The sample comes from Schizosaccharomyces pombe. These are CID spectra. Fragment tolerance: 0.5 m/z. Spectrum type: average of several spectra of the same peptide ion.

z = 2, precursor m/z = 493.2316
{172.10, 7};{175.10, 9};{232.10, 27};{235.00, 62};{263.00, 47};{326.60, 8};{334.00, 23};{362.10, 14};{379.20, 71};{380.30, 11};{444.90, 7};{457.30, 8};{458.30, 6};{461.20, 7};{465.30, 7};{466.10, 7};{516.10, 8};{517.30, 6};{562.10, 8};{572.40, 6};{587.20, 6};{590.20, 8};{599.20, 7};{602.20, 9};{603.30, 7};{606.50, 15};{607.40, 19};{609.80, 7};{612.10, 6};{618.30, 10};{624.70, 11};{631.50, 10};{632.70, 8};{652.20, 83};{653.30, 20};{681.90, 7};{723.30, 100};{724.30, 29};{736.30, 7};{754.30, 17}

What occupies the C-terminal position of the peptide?
R (arginine).

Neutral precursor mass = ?
The value is 984.449 Da, the product of (m/z − 1.00728) and 2.

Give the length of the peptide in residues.
A total of 8 residues.

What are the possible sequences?
DFAC(cam)IFGR 0.99

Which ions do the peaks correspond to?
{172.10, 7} [n/a];{175.10, 9} [y1];{232.10, 27} [y2];{235.00, 62} [a2];{263.00, 47} [b2];{326.60, 8} [y5++];{334.00, 23} [b3];{362.10, 14} [y3-NH3 or y6++];{379.20, 71} [y3];{380.30, 11} [y3 isotope];{444.90, 7} [n/a];{457.30, 8} [n/a];{458.30, 6} [n/a];{461.20, 7} [n/a];{465.30, 7} [n/a];{466.10, 7} [a4];{516.10, 8} [n/a];{517.30, 6} [n/a];{562.10, 8} [n/a];{572.40, 6} [n/a];{587.20, 6} [n/a];{590.20, 8} [b5-NH3];{599.20, 7} [n/a];{602.20, 9} [n/a];{603.30, 7} [n/a];{606.50, 15} [n/a];{607.40, 19} [n/a];{609.80, 7} [n/a];{612.10, 6} [n/a];{618.30, 10} [n/a];{624.70, 11} [n/a];{631.50, 10} [n/a];{632.70, 8} [n/a];{652.20, 83} [y5];{653.30, 20} [y5 isotope];{681.90, 7} [n/a];{723.30, 100} [y6];{724.30, 29} [y6 isotope];{736.30, 7} [b6-H2O];{754.30, 17} [b6]

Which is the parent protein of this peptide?
Probable dihydroorotase (ura2, Q9UTI0), residues 283 to 290.

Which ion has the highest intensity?
Assignment for m/z 723.30: y6, i.e. the last 6 residues (ACIFGR), charge 1+.

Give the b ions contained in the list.
b2, b3 and b6.